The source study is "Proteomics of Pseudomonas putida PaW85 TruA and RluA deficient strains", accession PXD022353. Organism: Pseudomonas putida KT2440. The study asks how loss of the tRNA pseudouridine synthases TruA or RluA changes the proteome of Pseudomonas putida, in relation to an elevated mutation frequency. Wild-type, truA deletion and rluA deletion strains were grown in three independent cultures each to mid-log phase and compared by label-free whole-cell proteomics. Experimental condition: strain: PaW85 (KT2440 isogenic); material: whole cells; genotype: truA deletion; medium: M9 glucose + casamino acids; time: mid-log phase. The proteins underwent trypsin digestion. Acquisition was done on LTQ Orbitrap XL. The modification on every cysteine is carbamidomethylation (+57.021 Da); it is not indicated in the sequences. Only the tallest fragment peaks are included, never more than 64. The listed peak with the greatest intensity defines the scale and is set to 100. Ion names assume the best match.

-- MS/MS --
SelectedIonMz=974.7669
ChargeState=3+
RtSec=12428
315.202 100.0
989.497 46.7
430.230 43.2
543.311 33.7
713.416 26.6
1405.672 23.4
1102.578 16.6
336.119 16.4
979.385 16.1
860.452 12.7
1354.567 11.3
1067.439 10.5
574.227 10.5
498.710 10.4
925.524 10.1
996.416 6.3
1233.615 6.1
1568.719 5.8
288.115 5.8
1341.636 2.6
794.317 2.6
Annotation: 315.202: y_3+, 430.230: y_4+, 543.311: y_5+, 713.416: y_7+, 860.452: y_8+, 989.497: y_9+, 1102.578: y_10+, 1233.615: y_11+, 1405.672: y_13+, 1568.719: y_14+, 996.416: b_10+, 1067.439: b_11+, 1354.567: b_14+, 574.227: b_6-NH3+, 794.317: b_8-NH3+, 979.385: b_10-NH3+, 336.119: int YGD
Candidates, best first:
1. QGSGNFGYNAATGEYGDMIEM(+15.99)GILDPAK	fairly confident, 90%
PTMs: oxidation on M21
Molecular formula: C125H188N32O45S2
Matched intensity: 93%
Bonds covered: 12 of 27
Protein: Chaperonin GroEL (groEL, Q88N55)
Residues: 471-498
Neutral mass: 2921.279 Da
Order not fixed by the main ion series: Q1-A10, T12-E14, G16-D17, G22-I23, P26-K28